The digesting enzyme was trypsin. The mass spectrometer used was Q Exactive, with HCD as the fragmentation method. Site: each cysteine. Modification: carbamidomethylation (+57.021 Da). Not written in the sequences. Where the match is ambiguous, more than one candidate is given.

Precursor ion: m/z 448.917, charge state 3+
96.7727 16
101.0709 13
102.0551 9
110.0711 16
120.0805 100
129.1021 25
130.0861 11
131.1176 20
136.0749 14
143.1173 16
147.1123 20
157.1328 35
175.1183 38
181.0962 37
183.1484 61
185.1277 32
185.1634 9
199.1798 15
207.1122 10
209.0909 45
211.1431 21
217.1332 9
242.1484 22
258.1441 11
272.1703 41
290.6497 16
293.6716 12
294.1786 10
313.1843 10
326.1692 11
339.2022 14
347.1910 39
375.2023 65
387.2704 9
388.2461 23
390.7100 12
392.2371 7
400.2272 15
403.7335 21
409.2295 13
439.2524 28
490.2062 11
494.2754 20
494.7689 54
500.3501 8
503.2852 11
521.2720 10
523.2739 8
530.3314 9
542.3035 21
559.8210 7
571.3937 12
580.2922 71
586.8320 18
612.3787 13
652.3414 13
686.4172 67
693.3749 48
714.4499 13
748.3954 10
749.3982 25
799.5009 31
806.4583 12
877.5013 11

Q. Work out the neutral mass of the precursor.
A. Using (m/z − 1.00728) × 3, the mass is 1343.729 Da.

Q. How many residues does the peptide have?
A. The peptide has 12 residues.

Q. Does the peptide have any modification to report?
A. No, none to report.

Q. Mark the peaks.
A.
175.1183	y1
272.1703	y2
409.2295	y3
523.2739	y4
580.2922	y5
290.6497	y5^2+
693.3749	y6
347.1910	y6^2+
806.4583	y7
403.7335	y7^2+
877.5013	y8
439.2524	y8^2+
503.2852	y9^2+
559.8210	y10^2+
494.7689	y9-NH3^2+
209.0909	b2-H2O
521.2720	b5-H2O
102.0551	a1
313.1843	LQA internal
339.2022	PLQ internal
101.0709	Imm-Q
110.0711	Imm-H

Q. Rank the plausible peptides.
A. EPLQALLGNHPR - 0.99

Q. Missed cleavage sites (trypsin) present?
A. None present.